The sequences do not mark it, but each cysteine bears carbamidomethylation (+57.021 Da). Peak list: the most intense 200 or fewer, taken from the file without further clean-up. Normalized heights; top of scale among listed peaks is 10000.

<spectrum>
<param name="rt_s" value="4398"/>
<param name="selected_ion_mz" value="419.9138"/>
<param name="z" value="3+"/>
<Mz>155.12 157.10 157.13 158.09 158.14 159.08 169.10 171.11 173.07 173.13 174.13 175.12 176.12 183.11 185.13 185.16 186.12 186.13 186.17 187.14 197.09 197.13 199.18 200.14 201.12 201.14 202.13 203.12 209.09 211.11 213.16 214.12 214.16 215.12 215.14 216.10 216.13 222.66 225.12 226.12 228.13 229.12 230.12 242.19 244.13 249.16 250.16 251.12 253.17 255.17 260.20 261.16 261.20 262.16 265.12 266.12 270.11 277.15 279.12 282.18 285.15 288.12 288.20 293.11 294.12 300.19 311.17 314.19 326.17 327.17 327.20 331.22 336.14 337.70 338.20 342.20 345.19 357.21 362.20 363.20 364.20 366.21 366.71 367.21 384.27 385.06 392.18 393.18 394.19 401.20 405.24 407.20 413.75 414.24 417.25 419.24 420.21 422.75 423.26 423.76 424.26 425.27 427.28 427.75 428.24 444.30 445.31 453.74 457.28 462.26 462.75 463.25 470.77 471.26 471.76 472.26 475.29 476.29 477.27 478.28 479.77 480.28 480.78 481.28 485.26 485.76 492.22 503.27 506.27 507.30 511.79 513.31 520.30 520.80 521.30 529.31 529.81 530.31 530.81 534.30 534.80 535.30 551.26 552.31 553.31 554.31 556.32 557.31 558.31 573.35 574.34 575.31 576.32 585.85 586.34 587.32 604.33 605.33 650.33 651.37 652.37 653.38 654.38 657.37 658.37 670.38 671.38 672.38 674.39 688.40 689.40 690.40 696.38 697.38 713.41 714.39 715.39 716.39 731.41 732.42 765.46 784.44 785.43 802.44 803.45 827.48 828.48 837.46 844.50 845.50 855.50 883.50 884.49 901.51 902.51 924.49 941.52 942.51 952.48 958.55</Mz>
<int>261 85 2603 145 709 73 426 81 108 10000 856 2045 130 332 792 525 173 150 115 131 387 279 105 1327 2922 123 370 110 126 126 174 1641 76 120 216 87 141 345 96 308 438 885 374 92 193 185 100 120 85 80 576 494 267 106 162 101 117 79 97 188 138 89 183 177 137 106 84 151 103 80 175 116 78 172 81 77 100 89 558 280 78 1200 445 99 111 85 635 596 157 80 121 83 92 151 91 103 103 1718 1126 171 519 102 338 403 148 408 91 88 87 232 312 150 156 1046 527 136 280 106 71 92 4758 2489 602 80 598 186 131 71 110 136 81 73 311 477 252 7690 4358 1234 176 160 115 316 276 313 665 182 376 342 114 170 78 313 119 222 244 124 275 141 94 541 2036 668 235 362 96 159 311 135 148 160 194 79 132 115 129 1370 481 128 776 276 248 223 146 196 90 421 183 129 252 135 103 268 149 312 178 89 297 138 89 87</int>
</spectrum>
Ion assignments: 158.09 y1-NH3, 159.08 internal-GT, 171.11 internal-LG, 173.13 a2, 174.13 a2 iso1, 175.12 y1, 176.12 y1 iso1, 183.11 b2-H2O, 185.16 internal-LV-CO, 186.12 internal-VN-CO, 186.17 internal-LV-CO iso1, 200.14 internal-NL-CO, 201.12 b2, 201.14 internal-NL-CO iso1, 202.13 b2 iso1, 213.16 internal-LV, 214.12 internal-VN, 215.12 internal-VN iso1, 222.66 y3²⁺, 228.13 internal-NL, 282.18 b3-H2O, 285.15 internal-NLG, 300.19 b3, 314.19 y2-NH3, 327.20 internal-LVN, 331.22 y2, 337.70 y5²⁺, 338.20 y5²⁺ iso1, 357.21 y6-H2O²⁺, 366.21 y6²⁺, 366.71 y6²⁺ iso1, 401.20 internal-LGTE, 413.75 y7-H2O²⁺, 422.75 y7²⁺, 423.26 y7²⁺ iso1, 423.76 y7²⁺ iso2, 427.28 y3-NH3, 444.30 y3, 445.31 y3 iso1, 470.77 y8-H2O²⁺, 471.26 y8-NH3²⁺, 471.76 y8-NH3²⁺ iso1, 472.26 y8-NH3²⁺ iso2, 479.77 y8²⁺, 480.28 y8²⁺ iso1, 480.78 y8²⁺ iso2, 481.28 y8²⁺ iso3, 520.30 y9-H2O²⁺, 520.80 y9-NH3²⁺, 521.30 y9-NH3²⁺ iso1, 529.31 y9²⁺, 529.81 y9²⁺ iso1, 530.31 y9²⁺ iso2, 530.81 y9²⁺ iso3, 556.32 y4-NH3, 573.35 y4, 585.85 y10²⁺, 657.37 y5-NH3, 658.37 y5-NH3 iso1, 674.39 y5, 713.41 y6-H2O, 714.39 y6-NH3, 715.39 y6-NH3 iso1, 716.39 y6-NH3 iso2, 731.41 y6, 732.42 y6 iso1, 827.48 y7-NH3, 828.48 y7-NH3 iso1, 844.50 y7, 845.50 y7 iso1, 941.52 y8-NH3, 942.51 y8-NH3 iso1, 958.55 y8
Hits:
1) SLVNLGTEIRR: 99%
Mods: none; Molecular formula: C53H96N18O17; Calculated mass: 1256.7201 Da; Backbone bonds with an ion: 10 of 10; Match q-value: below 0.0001; Taxon: Ruegeria pomeroyi

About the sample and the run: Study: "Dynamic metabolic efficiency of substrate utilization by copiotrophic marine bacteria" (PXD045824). Organisms in this study: Alteromonas macleodii and Ruegeria pomeroyi DSS-3. Protein extracts, tryptic digest; trap and C18 Reprosil-Gold nanoLC column, 190 min formic acid/acetonitrile gradient; Orbitrap Fusion, orbitrap MS1 at 240000 resolution, data-dependent ion-trap MS/MS, label-free. Conditions of this sample: strain: DSS-3; material: cells; medium: acetate. For digestion, trypsin was used. Acquired on Orbitrap Fusion.